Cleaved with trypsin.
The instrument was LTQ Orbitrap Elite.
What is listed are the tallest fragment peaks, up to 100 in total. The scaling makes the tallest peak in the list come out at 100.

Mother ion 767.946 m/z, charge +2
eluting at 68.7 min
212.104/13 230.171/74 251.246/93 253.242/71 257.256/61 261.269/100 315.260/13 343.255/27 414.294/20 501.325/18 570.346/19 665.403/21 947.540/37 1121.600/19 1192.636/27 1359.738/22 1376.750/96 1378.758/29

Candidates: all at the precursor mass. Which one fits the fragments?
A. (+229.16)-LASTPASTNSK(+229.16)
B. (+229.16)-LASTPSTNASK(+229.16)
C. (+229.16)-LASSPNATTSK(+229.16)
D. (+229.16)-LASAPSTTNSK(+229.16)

C
The b and y ion matches total 5 for A, 5 for B, 7 for C and 5 for D.

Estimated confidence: almost certain
Fragment annotation:
665.403	y4
947.540	y7
1121.600	y9
1192.636	y10
343.255	b1
414.294	b2
501.325	b3
570.346	b4-H2O
315.260	a1
230.171	intact tag